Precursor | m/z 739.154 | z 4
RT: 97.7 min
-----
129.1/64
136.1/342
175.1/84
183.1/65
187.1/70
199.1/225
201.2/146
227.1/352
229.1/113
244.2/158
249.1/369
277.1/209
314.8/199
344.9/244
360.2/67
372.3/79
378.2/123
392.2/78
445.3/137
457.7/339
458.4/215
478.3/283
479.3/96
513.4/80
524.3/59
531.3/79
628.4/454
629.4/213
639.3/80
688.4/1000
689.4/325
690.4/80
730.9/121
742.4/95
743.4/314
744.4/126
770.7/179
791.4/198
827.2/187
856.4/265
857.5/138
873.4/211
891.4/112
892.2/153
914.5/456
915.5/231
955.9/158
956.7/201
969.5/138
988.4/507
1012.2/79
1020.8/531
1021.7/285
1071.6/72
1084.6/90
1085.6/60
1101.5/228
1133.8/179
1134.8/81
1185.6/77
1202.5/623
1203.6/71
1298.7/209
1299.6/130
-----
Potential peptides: {"ARATLDDLLDTLKLLEEEPEPLPHPK": "confident"}
Formula: C132H217N33O43 | Explained intensity: 56% | Bond coverage: 15 of 25 | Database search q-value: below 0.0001 | Taxon: Mus musculus | Precursor neutral mass: 2952.587 Da | Stretches of unproven order: A1-L5, K13-L14, P19-E20, P21-L22, P23-H24, P25-K26
Peaks accounted for: y6 (688.4), b18(2+) (1020.8), y8 (914.5), b6 (628.4), y2-NH3 (227.1), y8(2+) (457.7), y6+i (689.4), b7 (743.4), y4 (478.3), b8 (856.4), y6(2+) (344.9), y8+i (915.5), b6+i (629.4), b12 (1298.7), b6(2+) (314.8), b15(2+) (827.2), b14(2+) (770.7), b20(2+) (1133.8), y2 (244.2), b8+i (857.5), b9 (969.5), b12+i (1299.6), b7+i (744.4), b16(2+) (891.4), y4+i (479.3), b10 (1084.6), b5 (513.4), b11 (1185.6), y1-H2O (129.1), b10+i (1085.6)

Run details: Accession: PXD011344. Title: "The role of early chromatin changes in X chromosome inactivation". The biological material was derived from Mus musculus. Conditions of this sample: strain: TX1072 female embryonic stem cell line or derived clone; material: embryonic stem cell nuclear extract; extract: anti-FLAG immunoprecipitation, on-bead digest. Proteins were subjected to digestion with trypsin. Fragment spectra were generated by HCD and measured on Orbitrap Fusion. Low-resolution MS/MS; allow 0.5 m/z on fragment masses.